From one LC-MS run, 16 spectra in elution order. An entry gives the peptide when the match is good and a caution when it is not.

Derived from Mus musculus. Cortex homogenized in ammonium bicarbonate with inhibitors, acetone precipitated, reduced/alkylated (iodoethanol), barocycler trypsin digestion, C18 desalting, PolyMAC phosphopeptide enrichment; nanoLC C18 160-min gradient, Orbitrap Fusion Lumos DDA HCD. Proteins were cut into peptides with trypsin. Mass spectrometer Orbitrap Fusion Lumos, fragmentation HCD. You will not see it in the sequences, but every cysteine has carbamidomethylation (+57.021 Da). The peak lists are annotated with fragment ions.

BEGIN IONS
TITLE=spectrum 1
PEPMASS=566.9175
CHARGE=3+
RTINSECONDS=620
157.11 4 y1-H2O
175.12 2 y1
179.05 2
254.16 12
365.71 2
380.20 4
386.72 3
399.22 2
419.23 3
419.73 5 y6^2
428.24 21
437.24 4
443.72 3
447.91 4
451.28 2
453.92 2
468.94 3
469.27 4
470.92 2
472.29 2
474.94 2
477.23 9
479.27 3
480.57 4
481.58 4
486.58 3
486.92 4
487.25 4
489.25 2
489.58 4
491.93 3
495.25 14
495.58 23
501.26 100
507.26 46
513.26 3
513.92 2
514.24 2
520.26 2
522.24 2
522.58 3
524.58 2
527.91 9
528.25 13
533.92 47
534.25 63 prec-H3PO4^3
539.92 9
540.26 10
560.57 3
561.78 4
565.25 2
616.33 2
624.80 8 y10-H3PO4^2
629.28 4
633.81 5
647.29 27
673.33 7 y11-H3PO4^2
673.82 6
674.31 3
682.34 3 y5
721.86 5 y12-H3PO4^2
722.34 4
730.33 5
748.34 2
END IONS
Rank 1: ASPPEDS[+79.9663]PRRALS[+79.9663]R
Confidence: 0.50
Other contenders: AS[+79.9663]PPEDS[+79.9663]PRRALSR, probability 0.20; AS[+79.9663]PPEDSPRRALS[+79.9663]R, probability 0.15
Positional isomers that this scan does not fully resolve.

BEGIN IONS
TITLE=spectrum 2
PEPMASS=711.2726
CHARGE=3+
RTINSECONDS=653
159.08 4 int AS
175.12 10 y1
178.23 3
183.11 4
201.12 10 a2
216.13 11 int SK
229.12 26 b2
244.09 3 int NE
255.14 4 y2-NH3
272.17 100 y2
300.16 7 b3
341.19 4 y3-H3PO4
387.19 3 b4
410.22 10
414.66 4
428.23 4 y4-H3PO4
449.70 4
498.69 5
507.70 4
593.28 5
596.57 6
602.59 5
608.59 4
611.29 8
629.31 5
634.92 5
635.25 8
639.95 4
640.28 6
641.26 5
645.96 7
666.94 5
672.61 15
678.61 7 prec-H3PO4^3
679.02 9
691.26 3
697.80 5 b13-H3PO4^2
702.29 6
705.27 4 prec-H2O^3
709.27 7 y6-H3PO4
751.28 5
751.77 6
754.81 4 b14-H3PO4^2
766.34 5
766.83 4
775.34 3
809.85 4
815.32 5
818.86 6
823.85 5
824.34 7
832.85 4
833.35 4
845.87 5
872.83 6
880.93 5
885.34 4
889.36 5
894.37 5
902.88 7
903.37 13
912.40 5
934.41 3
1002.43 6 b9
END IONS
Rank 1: IDASKNEEDEGHS[+79.9663]NSS[+79.9663]PR
Confidence: 0.95
Other contenders: n/a
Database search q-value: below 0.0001

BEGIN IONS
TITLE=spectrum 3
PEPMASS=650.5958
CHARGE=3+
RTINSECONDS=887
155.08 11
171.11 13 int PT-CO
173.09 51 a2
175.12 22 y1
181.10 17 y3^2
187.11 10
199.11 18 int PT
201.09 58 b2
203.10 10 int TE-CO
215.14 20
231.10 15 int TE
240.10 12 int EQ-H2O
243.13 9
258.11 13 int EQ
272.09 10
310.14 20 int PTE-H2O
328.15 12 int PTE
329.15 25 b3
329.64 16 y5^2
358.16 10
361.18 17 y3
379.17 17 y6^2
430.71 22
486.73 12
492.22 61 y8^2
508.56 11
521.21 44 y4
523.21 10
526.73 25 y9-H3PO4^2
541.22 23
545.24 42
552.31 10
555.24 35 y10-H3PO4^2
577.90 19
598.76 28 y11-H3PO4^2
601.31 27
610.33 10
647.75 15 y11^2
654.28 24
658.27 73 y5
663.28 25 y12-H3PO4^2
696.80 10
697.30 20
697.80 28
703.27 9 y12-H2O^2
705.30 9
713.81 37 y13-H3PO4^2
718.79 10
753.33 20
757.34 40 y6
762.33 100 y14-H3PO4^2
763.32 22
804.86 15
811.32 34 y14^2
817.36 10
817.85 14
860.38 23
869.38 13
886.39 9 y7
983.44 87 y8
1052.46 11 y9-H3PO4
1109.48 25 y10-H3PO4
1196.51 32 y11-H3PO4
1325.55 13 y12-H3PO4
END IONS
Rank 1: AEQPTESGS[+79.9663]PEVHCGER
Confidence: 0.99
Other contenders: n/a

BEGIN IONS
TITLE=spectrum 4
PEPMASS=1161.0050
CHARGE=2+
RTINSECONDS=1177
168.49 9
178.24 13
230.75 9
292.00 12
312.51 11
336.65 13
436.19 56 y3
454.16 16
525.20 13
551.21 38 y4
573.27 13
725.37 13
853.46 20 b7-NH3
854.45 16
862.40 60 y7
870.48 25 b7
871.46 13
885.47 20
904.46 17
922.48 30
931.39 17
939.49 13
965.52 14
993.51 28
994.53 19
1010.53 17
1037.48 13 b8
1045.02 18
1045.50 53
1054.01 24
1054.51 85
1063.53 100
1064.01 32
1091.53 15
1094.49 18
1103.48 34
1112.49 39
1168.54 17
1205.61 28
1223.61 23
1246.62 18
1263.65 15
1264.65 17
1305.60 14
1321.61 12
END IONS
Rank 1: QQEVTRKS[+79.9663]APSS[+79.9663]PTLDCEK
Confidence: 0.50
Other contenders: QQEVTRKS[+79.9663]APS[+79.9663]SPTLDCEK, probability 0.25; QQEVTRKSAPS[+79.9663]S[+79.9663]PTLDCEK, probability 0.10; another sequence or form, probability 0.15
Positional isomers that this scan does not fully resolve.

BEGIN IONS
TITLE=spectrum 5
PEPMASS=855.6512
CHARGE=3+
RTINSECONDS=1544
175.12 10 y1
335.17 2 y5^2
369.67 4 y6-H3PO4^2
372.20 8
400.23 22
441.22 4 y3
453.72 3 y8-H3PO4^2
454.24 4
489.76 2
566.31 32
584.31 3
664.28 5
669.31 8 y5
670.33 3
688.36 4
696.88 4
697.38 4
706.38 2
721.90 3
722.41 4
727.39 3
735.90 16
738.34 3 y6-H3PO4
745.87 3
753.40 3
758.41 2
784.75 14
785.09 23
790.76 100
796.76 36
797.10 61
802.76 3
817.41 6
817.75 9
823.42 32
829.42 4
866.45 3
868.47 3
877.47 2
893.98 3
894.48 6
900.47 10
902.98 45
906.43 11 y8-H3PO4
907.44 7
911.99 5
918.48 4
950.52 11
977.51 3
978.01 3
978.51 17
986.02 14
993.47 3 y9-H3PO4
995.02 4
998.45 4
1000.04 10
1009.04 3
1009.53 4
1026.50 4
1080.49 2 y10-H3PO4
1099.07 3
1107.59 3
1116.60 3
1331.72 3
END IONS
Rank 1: VSTGDTS[+79.9663]PCGTEDSSPAS[+79.9663]PMHER
Confidence: 0.45
Other contenders: VS[+79.9663]TGDTSPCGTEDSSPAS[+79.9663]PMHER, probability 0.15; VSTGDT[+79.9663]SPCGTEDSSPAS[+79.9663]PMHER, probability 0.10; VST[+79.9663]GDTSPCGTEDSSPAS[+79.9663]PMHER, probability 0.05; another sequence or form, probability 0.25
Positional isomers that this scan does not fully resolve.

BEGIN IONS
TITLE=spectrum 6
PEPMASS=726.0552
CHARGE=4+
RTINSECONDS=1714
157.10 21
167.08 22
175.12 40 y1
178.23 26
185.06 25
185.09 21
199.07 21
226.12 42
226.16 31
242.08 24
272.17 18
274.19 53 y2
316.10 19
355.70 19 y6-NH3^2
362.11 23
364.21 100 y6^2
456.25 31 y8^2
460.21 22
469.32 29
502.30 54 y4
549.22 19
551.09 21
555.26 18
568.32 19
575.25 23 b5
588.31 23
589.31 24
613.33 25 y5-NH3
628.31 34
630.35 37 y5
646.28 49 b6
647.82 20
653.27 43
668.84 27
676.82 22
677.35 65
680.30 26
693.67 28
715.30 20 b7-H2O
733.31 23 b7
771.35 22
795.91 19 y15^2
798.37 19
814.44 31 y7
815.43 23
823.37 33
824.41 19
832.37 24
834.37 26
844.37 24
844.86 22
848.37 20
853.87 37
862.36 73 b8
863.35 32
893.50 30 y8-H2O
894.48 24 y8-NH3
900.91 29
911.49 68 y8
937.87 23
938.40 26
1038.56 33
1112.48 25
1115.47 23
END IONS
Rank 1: SRDESASETS[+79.9663]T[+79.9663]PSEHSAAPSPQVEVR
Confidence: 0.30
Other contenders: SRDESASETST[+79.9663]PSEHS[+79.9663]AAPSPQVEVR, probability 0.20; SRDESASETST[+79.9663]PS[+79.9663]EHSAAPSPQVEVR, probability 0.10; SRDESASETS[+79.9663]TPSEHS[+79.9663]AAPSPQVEVR, probability 0.10; another sequence or form, probability 0.30
Positional isomers that this scan does not fully resolve.

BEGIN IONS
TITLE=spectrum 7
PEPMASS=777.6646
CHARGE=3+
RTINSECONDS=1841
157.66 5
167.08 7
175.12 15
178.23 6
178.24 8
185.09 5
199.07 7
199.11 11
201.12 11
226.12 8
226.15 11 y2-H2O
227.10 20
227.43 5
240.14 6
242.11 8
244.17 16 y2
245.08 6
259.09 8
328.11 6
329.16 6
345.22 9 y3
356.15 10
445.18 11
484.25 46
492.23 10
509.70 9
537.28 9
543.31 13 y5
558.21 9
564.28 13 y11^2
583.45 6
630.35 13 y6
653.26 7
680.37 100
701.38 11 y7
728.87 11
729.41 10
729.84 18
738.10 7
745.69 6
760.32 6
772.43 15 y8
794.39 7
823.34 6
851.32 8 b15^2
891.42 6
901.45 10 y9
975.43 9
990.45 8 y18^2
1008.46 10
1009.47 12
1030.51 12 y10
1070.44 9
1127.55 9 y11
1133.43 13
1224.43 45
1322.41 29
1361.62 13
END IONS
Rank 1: SS[+79.9663]PKEEVAS[+79.9663]EPEEAASPTTPK
Confidence: 0.45
Other contenders: S[+79.9663]S[+79.9663]PKEEVASEPEEAASPTTPK, probability 0.30; S[+79.9663]SPKEEVAS[+79.9663]EPEEAASPTTPK, probability 0.20
Positional isomers that this scan does not fully resolve.

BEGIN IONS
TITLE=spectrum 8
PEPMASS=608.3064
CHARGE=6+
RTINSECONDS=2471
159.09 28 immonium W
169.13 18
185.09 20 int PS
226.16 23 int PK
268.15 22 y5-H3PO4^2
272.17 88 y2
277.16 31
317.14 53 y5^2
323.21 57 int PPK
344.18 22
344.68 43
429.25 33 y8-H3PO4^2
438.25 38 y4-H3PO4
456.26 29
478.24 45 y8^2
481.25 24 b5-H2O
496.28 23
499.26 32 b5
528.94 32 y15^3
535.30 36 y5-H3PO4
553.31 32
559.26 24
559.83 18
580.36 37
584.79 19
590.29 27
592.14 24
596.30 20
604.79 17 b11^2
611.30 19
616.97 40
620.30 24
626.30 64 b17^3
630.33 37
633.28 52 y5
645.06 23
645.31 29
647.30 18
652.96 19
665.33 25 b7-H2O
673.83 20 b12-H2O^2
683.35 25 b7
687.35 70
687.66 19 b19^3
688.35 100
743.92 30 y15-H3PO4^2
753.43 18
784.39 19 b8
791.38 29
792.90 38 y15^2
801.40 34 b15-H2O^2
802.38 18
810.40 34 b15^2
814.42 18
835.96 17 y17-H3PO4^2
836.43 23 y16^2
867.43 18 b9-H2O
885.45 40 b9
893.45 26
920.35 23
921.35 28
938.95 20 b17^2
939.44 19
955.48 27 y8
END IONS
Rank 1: ARPSSPSTTWHRPASPCPSPGPGHALPPKPPS[+79.9663]PR
Confidence: 0.90
Other contenders: n/a
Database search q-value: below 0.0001

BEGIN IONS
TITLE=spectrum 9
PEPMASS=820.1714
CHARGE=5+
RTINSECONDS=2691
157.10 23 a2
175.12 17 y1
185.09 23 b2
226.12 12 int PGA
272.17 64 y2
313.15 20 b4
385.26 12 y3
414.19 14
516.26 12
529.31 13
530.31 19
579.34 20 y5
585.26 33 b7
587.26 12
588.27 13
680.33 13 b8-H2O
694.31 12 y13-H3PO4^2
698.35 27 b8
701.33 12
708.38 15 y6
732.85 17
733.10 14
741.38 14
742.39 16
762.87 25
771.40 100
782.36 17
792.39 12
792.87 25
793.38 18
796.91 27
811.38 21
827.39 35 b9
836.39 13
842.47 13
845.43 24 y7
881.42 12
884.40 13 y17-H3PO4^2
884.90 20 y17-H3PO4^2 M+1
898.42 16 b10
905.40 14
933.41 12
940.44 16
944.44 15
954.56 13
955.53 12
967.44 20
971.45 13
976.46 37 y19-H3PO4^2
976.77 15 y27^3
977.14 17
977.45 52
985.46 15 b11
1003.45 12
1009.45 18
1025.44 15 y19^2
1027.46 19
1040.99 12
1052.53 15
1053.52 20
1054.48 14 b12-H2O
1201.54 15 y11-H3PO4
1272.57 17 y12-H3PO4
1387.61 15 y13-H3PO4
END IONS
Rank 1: SPGASGQLEASSPSQGSVEYKPSPSPVDAGDS[+79.9663]DHEGHIPR
Confidence: 0.85
Other contenders: another sequence or form, probability 0.15
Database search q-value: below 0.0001

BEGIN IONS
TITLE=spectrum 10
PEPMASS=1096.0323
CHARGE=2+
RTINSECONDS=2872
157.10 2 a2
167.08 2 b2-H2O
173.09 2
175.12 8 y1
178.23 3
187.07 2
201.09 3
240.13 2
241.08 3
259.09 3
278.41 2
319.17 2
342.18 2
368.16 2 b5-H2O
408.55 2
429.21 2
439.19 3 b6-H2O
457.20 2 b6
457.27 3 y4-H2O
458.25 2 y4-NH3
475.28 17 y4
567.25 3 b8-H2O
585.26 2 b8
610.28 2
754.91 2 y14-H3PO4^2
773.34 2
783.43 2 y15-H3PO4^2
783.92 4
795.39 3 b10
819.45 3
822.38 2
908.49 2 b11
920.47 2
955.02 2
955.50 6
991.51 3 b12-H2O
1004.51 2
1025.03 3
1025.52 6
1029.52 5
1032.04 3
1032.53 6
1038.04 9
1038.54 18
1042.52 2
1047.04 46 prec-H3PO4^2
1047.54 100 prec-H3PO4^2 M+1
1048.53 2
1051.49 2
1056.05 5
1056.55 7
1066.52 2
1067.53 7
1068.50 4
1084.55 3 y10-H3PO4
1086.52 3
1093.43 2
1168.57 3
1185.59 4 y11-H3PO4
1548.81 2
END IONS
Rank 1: SPSGGAAGPLLTPSQS[+79.9663]LDGSRR
Confidence: 0.45
Other contenders: SPSGGAAGPLLTPS[+79.9663]QSLDGSRR, probability 0.25; SPSGGAAGPLLT[+79.9663]PSQSLDGSRR, probability 0.20
Positional isomers that this scan does not fully resolve.

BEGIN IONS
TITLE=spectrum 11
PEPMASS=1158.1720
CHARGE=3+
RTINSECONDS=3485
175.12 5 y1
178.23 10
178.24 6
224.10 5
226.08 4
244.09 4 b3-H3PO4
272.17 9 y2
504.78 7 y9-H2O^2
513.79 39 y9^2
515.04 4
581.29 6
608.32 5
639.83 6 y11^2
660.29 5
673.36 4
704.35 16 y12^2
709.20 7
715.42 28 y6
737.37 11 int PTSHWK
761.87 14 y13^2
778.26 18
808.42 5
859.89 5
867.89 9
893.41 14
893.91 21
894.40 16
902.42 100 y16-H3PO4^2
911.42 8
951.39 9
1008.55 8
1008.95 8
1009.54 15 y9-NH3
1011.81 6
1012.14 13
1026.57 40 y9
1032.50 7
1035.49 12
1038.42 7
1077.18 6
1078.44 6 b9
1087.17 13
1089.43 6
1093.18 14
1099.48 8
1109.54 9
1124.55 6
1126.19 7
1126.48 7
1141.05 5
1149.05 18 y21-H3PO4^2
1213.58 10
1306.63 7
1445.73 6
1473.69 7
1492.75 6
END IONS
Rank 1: SSS[+79.9663]PTSHWKPLAPDPS[+79.9663]DDEHDPVDSISRPR
Confidence: 0.50
Other contenders: SS[+79.9663]SPTSHWKPLAPDPS[+79.9663]DDEHDPVDSISRPR, probability 0.10; S[+79.9663]SSPTSHWKPLAPDPS[+79.9663]DDEHDPVDSISRPR, probability 0.10; SSSPTS[+79.9663]HWKPLAPDPS[+79.9663]DDEHDPVDSISRPR, probability 0.10; another sequence or form, probability 0.20
Positional isomers that this scan does not fully resolve.

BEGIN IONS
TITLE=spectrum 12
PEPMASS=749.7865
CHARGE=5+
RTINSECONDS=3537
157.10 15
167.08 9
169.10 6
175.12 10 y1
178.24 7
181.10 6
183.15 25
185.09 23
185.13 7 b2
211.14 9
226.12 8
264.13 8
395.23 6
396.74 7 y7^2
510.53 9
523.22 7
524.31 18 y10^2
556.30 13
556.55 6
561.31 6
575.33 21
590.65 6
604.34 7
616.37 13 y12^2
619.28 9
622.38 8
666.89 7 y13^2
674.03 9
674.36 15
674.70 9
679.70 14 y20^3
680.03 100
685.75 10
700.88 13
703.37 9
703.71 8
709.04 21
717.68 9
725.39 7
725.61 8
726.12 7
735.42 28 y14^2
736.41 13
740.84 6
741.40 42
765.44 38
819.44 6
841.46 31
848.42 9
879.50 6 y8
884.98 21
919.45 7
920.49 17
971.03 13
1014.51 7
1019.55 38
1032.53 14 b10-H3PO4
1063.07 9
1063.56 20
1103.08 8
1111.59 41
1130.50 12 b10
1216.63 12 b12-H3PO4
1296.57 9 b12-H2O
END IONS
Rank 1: IAKTPS[+79.9663]PPEEPSPLPSPTASPNHTLAPASPAPVRPR
Confidence: 0.55
Other contenders: IAKT[+79.9663]PSPPEEPSPLPSPTASPNHTLAPASPAPVRPR, probability 0.30
Positional isomers that this scan does not fully resolve.

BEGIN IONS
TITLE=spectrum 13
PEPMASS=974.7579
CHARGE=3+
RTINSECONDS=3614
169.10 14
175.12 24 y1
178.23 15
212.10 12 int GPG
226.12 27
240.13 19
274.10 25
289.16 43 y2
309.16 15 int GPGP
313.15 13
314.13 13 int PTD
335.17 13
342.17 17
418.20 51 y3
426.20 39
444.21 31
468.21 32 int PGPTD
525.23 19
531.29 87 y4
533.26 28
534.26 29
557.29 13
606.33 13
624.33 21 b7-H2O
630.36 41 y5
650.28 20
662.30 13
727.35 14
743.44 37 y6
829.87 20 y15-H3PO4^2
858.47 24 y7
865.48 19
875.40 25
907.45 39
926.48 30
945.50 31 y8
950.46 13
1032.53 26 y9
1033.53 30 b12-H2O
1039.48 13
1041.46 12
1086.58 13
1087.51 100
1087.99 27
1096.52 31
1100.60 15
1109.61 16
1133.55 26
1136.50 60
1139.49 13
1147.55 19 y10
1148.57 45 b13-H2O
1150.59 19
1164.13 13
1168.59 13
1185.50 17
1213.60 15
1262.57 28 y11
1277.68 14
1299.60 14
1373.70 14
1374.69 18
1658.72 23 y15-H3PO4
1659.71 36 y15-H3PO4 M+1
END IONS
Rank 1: LTGPSSVGPGPTDPDS[+79.9663]DDDSSDLVIENR
Confidence: 0.65
Other contenders: LTGPSS[+79.9663]VGPGPTDPDSDDDSSDLVIENR, probability 0.10; LTGPS[+79.9663]SVGPGPTDPDSDDDSSDLVIENR, probability 0.10; another sequence or form, probability 0.15
Positional isomers that this scan does not fully resolve.

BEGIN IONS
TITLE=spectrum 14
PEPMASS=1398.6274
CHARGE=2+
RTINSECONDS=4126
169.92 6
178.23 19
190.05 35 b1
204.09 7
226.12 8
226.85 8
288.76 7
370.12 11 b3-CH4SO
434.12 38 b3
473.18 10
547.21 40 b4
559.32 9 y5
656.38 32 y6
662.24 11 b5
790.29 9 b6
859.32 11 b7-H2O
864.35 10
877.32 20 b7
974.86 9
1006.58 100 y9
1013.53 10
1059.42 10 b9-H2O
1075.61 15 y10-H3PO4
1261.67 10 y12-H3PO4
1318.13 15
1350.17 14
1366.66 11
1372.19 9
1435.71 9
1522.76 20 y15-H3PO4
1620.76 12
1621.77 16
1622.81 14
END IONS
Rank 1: [+42.0106]-M[+15.9949]EDIDQSSLVSSSADS[+79.9663]PPRPPPAFK
Confidence: 0.99
Other contenders: n/a

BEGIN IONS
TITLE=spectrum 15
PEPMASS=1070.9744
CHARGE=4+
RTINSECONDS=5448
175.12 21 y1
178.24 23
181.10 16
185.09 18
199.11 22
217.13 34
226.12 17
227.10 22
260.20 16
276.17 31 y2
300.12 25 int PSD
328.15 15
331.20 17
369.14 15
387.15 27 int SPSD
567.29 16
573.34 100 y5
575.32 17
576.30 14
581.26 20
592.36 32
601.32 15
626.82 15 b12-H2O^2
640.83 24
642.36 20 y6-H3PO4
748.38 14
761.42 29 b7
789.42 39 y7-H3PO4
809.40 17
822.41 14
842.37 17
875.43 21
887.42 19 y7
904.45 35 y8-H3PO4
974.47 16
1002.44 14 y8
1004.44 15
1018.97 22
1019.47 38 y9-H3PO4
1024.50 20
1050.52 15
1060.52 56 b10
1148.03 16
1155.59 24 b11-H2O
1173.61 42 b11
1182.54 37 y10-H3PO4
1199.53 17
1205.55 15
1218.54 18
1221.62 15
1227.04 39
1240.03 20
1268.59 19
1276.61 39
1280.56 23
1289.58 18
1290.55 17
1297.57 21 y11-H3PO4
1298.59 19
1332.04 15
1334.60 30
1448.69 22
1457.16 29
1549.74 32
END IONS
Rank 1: VKEFGISPSDIPFSQGGGSRPDLS[+79.9663]PSYDYDDFS[+79.9663]PSITR
Confidence: 0.50
Other contenders: VKEFGISPSDIPFS[+79.9663]QGGGSRPDLSPSYDYDDFS[+79.9663]PSITR, probability 0.20; VKEFGISPSDIPFSQGGGS[+79.9663]RPDLSPSYDYDDFS[+79.9663]PSITR, probability 0.10; VKEFGISPSDIPFSQGGGSRPDLSPS[+79.9663]YDYDDFS[+79.9663]PSITR, probability 0.05
Positional isomers that this scan does not fully resolve.

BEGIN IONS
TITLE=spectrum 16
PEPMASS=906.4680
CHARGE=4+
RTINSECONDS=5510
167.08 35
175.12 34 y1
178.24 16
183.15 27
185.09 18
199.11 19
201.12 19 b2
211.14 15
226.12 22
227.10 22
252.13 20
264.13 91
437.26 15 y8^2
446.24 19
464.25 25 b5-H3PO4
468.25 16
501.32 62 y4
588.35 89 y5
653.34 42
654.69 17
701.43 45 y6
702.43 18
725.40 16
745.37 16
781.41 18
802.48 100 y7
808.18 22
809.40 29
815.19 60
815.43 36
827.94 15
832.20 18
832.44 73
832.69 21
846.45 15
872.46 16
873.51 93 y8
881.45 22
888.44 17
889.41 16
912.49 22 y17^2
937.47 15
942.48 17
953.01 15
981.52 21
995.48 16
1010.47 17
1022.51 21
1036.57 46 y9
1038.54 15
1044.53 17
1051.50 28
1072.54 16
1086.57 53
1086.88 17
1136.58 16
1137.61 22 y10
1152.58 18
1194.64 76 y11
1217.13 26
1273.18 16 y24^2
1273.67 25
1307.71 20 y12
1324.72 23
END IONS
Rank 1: VTS[+79.9663]PPTVQSTISSSPIHQLSSTIGTYATLSPTKR
Confidence: 0.55
Other contenders: VTSPPT[+79.9663]VQSTISSSPIHQLSSTIGTYATLSPTKR, probability 0.10; VTSPPTVQS[+79.9663]TISSSPIHQLSSTIGTYATLSPTKR, probability 0.05; VTSPPTVQSTISSS[+79.9663]PIHQLSSTIGTYATLSPTKR, probability 0.05; another sequence or form, probability 0.25
Positional isomers that this scan does not fully resolve.